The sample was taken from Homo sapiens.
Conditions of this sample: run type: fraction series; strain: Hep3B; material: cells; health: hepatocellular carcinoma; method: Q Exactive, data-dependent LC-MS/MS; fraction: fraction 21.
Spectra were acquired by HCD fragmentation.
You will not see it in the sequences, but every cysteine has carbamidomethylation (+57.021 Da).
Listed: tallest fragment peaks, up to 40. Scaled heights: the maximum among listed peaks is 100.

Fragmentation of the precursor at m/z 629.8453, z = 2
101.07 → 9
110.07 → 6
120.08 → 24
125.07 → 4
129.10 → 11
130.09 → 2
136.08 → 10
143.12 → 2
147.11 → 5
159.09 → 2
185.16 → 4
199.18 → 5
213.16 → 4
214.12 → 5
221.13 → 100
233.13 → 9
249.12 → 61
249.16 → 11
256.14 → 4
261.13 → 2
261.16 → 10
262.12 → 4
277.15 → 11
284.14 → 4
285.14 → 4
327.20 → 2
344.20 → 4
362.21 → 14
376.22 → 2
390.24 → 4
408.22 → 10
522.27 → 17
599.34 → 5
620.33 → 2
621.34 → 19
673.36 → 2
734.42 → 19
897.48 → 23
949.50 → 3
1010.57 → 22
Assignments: 147.11: y1 | 261.16: y2 | 408.22: y3 | 522.27: y4 | 621.34: y5 | 734.42: y6 | 897.48: y7 | 1010.57: y8 | 249.12: b2 | 362.21: b3 | 129.10: y1-H2O | 130.09: y1-NH3 | 344.20: b3-H2O | 221.13: a2 | 185.16: internal LV-CO | 213.16: internal LV | 214.12: internal VN | 249.16: internal LY-CO | 262.12: internal NF | 277.15: internal LY | 327.20: internal LVN | 376.22: internal YLV | 390.24: internal LYL | 120.08: F immonium | 136.08: Y immonium
Proposed sequence: TFLYLVNFNK (near certain, 99%)
Mods: none; Chemical formula: C62H91N13O15; Error: +0.2 ppm; Bonds covered: 8 of 9; Neutral mass: 1257.676 Da